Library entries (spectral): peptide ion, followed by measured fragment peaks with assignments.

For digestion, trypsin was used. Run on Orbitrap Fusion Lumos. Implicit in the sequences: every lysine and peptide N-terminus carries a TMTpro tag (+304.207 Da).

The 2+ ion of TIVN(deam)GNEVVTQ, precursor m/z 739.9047
147.076 357 y1
201.123 41 int(VT)
213.087 23
226.822 193
230.113 89 y2-18
231.097 116 y2-17
244.093 48 int(NE)
248.124 723 y2
269.088 28
284.088 25
287.098 115 int(N(deam)GN)
301.114 57 int(GNE)
305.214 30 tag ion
309.710 77
329.181 63 y3-18
347.191 60 y3
367.224 77
368.157 29
386.166 34 int(VN(deam)GN)
395.735 61
399.115 49
406.262 171 b1
416.141 53 int(N(deam)GNE)
421.240 36
430.245 77
443.752 33
451.319 29
452.177 22
452.757 71
491.352 47 a2
499.759 28
501.336 41 b2-18
508.273 89
508.764 79
517.277 726
519.346 409 b2
544.301 54
590.419 36 a3
597.879 38
617.413 16
618.414 648 b3
647.409 13
733.357 25
733.441 538 b4
745.273 20
790.462 328 b5
807.496 21
811.451 14
876.510 39 a6
886.520 14
904.504 358 b6
916.467 12
924.532 16
1005.555 132 a7
1015.540 32 b7-18
1016.530 33 b7-17
1016.735 14
1017.793 13
1033.547 999 b7
1087.600 20
1104.620 82 a8
1114.605 32 b8-18
1115.593 39 b8-17
1132.615 479 b8
1203.688 16 a9
1231.684 160 b9
1332.737 13 b10
1491.914 14
Est. probability: 0.99

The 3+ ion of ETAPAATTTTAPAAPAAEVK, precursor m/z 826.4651
141.102 85 int(AP-28)
169.097 241 int(AP)
185.092 117 int(TT-18)
203.103 31 int(TT)
226.813 113
226.829 139
230.170 28
240.134 367 int(APA)
256.129 40
268.129 129
283.176 25
286.139 44
311.171 50 int(APAA)
323.170 171
341.181 95 int(TAPA)
351.165 30
352.200 245
369.176 176 int(PAAE)
387.719 320
423.237 310
434.257 76 b1
451.319 510 y1
459.783 277 y6^2+
464.755 337
473.761 289
506.274 212
515.279 814
550.387 365 y2
556.798 161
565.804 167
579.345 109 y9^2+
598.316 152
606.341 892 b3
607.325 303
608.296 65
616.327 167
642.842 52
651.846 41
679.430 229 y3
703.391 22 b4
707.371 31
726.882 26
746.438 16 a5
750.467 266 y4
773.429 21
774.430 407 b5
817.473 28 a6
821.503 94 y5
844.467 26
845.467 481 b6
900.546 38 y6-18
918.556 999 y6
928.503 124 b7-18
946.515 242 b7
989.595 122 y7
1003.545 19
1029.549 57 b8-18
1047.559 81 b8
1060.636 52 y8
1130.600 41 b9-18
1139.669 16 y9-18
1148.605 51 b9
1156.682 16
1157.683 630 y9
1187.616 18
1205.637 17
1228.725 58 y10
1231.651 68 b10-18
1249.660 82 b10
1276.656 17
1292.701 16 a11
1302.682 70 b11-18
1320.693 102 b11
1329.773 27 y11
1431.804 11
1559.812 15 b14
1560.814 20 b14 iso1
1750.404 13
Est. probability: 0.99

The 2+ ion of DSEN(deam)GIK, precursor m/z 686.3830
221.085 100
225.043 206
226.813 515
226.829 774
227.040 81
230.170 126
239.094 131
268.032 83
285.009 167
299.061 177
301.058 109
305.214 86 tag ion
343.017 159
353.282 78
355.070 313
357.065 349
359.027 761
361.026 736
400.986 88
418.997 92
420.241 253 b1
420.993 154
429.088 140
431.086 336
451.320 375 y1
467.450 87
476.978 84
550.488 75
564.404 104 y2
609.206 81
621.424 999 y3
636.315 171 b3
654.326 95
677.379 112 p-18^2+
736.449 166 y4
751.342 814 b4
921.447 99 b6
952.525 131 y6
968.258 85
1037.083 85
1155.765 85
1193.616 196
1210.628 458
1211.632 881
1214.632 304
1216.631 384
1285.387 90
Est. probability: 0.99

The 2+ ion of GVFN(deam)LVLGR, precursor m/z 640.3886
175.119 147 y1
215.114 43 y2-17
224.103 40
226.810 43
226.826 279
230.170 92
232.140 52 y2
232.177 21
255.145 39
263.102 19
273.681 30
302.695 25
305.214 96 tag ion
323.172 30
323.225 35
328.198 68 y3-17
345.224 26 y3
358.735 25
362.236 38 b1
366.104 26
390.303 59
418.299 154
433.309 23 a2
440.152 23
444.291 30 y4
451.320 128
461.304 66 b2
475.319 33
493.294 25
504.675 47
508.341 283
540.353 18 y5-17
546.356 147
557.376 693 y5
568.285 19
574.388 34
603.378 243
608.374 40 b3
617.394 178
655.380 39 y6-17
664.858 33
671.404 130
716.462 55
723.399 432 b4
771.506 96
784.483 42
799.500 162
799.830 22
819.474 38 y7
836.484 196 b5
879.539 15
898.570 15
918.546 37 y8
935.553 128 b6
958.583 19
975.562 47
986.586 28
1032.580 32
1047.602 24
1048.611 51
1050.605 99
1065.412 16
1107.624 126
1118.631 351
1120.633 622
1122.643 385
1124.651 999
1153.644 63
Est. probability: 0.99

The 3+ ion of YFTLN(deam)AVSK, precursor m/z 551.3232
120.081 81 Imm-F
167.055 87
221.084 123
222.084 86
225.043 172
226.042 105
226.819 164
229.118 80 int(LN(deam))
239.095 350
240.095 219
296.103 96
299.061 111
300.062 156
305.214 71 tag ion
330.166 100 int(TLN(deam))
349.695 96
355.069 46
356.069 54
358.702 42
369.122 48
370.122 110
392.240 56
404.281 29
406.237 77
433.273 43
440.283 44 a1
451.320 348 y1
463.751 95
467.276 18
468.278 254 b1
504.310 72
522.355 54
537.350 36
538.352 999 y2
548.337 39
587.353 30 a2
593.394 34
615.346 417 b2
632.370 59
637.420 130 y3
672.370 36
674.826 36
688.399 31 a3
688.828 29
698.383 304 b3-18
708.459 49 y4
713.418 22
715.392 26
716.393 510 b3
719.358 12
745.317 18
745.503 17
762.360 15
782.432 12
801.478 13 a4
811.472 20 b4-18
823.484 41 y5
829.474 55 b4
911.377 11
943.507 14
944.504 339 b5
987.554 12
1015.541 139 b6
1340.697 13
Est. probability: 0.99